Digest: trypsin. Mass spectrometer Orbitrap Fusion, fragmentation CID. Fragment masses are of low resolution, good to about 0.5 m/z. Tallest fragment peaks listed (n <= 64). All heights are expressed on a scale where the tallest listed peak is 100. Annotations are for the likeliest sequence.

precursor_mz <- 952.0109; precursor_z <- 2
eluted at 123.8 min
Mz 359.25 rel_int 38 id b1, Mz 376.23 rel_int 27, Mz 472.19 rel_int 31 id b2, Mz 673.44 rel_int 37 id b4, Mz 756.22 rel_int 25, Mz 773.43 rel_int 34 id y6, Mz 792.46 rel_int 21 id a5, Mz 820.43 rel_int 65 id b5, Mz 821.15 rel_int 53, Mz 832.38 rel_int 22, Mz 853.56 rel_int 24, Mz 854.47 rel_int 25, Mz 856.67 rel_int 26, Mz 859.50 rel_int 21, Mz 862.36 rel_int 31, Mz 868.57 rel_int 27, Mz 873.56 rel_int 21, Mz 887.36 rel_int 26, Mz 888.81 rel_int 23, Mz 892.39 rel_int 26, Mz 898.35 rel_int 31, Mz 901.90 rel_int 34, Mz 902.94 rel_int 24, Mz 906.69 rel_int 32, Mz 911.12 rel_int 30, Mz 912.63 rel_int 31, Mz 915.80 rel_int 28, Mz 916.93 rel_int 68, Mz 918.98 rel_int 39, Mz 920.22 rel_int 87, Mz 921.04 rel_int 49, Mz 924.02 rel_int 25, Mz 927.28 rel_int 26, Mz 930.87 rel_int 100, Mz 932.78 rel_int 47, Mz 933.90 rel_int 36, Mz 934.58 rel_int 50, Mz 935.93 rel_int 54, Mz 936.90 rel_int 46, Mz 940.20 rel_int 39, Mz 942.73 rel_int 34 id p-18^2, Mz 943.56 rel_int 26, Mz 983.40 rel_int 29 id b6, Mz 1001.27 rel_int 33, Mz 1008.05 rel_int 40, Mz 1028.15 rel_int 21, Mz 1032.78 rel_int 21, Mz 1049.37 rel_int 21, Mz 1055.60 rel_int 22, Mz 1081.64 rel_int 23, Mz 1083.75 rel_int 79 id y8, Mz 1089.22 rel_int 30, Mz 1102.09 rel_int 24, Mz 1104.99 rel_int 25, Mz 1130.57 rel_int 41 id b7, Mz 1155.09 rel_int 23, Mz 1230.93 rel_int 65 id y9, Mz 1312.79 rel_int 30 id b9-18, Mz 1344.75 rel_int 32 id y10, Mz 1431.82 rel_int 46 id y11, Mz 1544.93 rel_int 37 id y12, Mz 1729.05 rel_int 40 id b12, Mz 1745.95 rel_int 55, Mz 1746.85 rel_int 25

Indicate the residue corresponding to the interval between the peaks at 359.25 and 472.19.
The residue mass of leucine or isoleucine (L/I) is 113.08, which matches the gap of 112.94.

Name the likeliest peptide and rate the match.
(tmt)-ELSNFYFSIIK(ac)DR
Est. probability: 0.99

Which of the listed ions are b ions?
b1, b2, b4, b5, b6, b7 and b12.

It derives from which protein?
Isoleucine--tRNA ligase, mitochondrial (IARS2, Q9NSE4), residues 793 to 805.

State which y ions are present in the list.
y6, y8, y9, y10, y11 and y12.

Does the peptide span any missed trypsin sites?
Count: 0.